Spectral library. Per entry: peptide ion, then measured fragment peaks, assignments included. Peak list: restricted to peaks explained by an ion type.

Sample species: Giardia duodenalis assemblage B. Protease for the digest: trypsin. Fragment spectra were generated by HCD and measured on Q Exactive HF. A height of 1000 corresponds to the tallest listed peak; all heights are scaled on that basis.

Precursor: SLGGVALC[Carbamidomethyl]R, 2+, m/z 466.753
BEGIN PEAKS
{72.0816, 182} <imm V>;
{86.0971, 931} <imm L/I>;
{157.1331, 46} <int. AL-CO>;
{173.1285, 1000} <a2>;
{175.1190, 165} <y1>;
{183.1130, 59} <b2-H2O>;
{185.1274, 54} <int. AL>;
{201.1230, 192} <b2>;
{214.1179, 35} <int. GGV>;
{228.1338, 212} <int. LGG>;
{285.1553, 53} <int. GGVA>;
{318.1201, 34} <y2-NH3>;
{448.2314, 59} <y3>;
{519.2727, 205} <y4>;
{675.3593, 82} <y6>;
{732.3819, 569} <y7>
END PEAKS
Estimated confidence: very strong

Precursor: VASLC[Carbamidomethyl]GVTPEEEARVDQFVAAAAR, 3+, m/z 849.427
BEGIN PEAKS
{175.1186, 65} <y1>;
{201.1233, 55} <int. SL>;
{218.0588, 60} <int. C[Carbamidomethyl]G>;
{240.1340, 261} <b3-H2O>;
{258.1447, 251} <b3>;
{274.1224, 35} <int. LC[Carbamidomethyl]>;
{317.1276, 93} <int. C[Carbamidomethyl]GV>;
{331.1432, 23} <int. LC[Carbamidomethyl]G>;
{343.1439, 22} <int. SLC[Carbamidomethyl]-H2O>;
{343.2332, 68} <a4>;
{353.2173, 89} <b4-H2O>;
{361.1549, 35} <int. SLC[Carbamidomethyl]>;
{371.2292, 36} <b4>;
{418.1754, 67} <int. SLC[Carbamidomethyl]G>;
{432.1931, 25} <int. ASLC[Carbamidomethyl]>;
{513.2486, 35} <b5-H2O>;
{531.2620, 29} <b5>;
{570.2684, 49} <b6-H2O>;
{588.2806, 27} <b6>;
{637.8514, 86} <y12 2+>;
{669.3362, 29} <b7-H2O>;
{702.3728, 36} <y13 2+>;
{766.8878, 49} <y14 2+>;
{833.4619, 137} <y8>;
{871.4319, 25} <y16-NH3 2+>;
{879.9410, 776} <y16 2+>;
{921.9590, 45} <y17-NH3 2+>;
{930.4655, 770} <y17 2+>;
{979.9971, 209} <y18 2+>;
{1008.5107, 1000} <y19 2+>;
{1047.5498, 23} <y10>;
{1079.5135, 31} <y20-H2O 2+>;
{1080.0161, 96} <b20 2+>;
{1088.5258, 939} <y20 2+>;
{1145.0723, 114} <y21 2+>;
{1188.5897, 182} <y22 2+>;
{1224.0903, 37} <y23 2+>
END PEAKS
Estimated confidence: very strong

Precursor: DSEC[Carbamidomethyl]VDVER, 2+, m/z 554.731
BEGIN PEAKS
{84.0450, 635} <imm E-H2O>;
{88.0399, 877} <a1>;
{102.0555, 635} <imm E>;
{133.0429, 530} <imm C(cam)>;
{175.0709, 459} <a2>;
{175.1190, 1000} <y1>;
{185.0553, 271} <b2-H2O>;
{203.0664, 264} <b2>;
{251.1230, 318} <y4-NH3 2+>;
{304.1648, 244} <y2>;
{314.0973, 292} <b3-H2O>;
{403.2307, 317} <y3>;
{518.2586, 796} <y4>;
{617.3265, 522} <y5>;
{777.3553, 649} <y6>
END PEAKS
Estimated confidence: very strong

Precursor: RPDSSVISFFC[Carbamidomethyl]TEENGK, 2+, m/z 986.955
BEGIN PEAKS
{147.1125, 359} <y1>;
{204.1343, 607} <y2>;
{254.1611, 472} <b2>;
{301.1499, 268} <y3-NH3>;
{318.1771, 872} <y3>;
{369.1876, 871} <b3>;
{429.2084, 179} <y4-H2O>;
{447.2198, 458} <y4>;
{543.2582, 118} <b5>;
{576.2598, 251} <y5>;
{614.3256, 175} <a6>;
{642.3206, 428} <b6>;
{677.3110, 291} <y6>;
{727.4117, 149} <a7>;
{755.4042, 878} <b7>;
{820.3148, 145} <y7-NH3>;
{837.3325, 348} <y7>;
{842.4363, 386} <b8>;
{961.5084, 161} <a9>;
{977.9510, 1000} <precursor-H2O 2+>;
{984.4105, 315} <y8>;
{989.5036, 527} <b9>;
{1131.4713, 189} <y9>;
{1136.5741, 672} <b10>;
{1201.4772, 125} <y10-NH3>;
{1218.5101, 441} <y10>;
{1296.6050, 463} <b11>;
{1331.6028, 214} <y11>;
{1397.6415, 200} <b12>;
{1498.6995, 120} <a13>;
{1526.6979, 477} <b13>;
{1604.7369, 386} <y14>;
{1655.7343, 510} <b14>;
{1769.7864, 268} <b15>;
{1826.7893, 146} <b16>
END PEAKS
Estimated confidence: very strong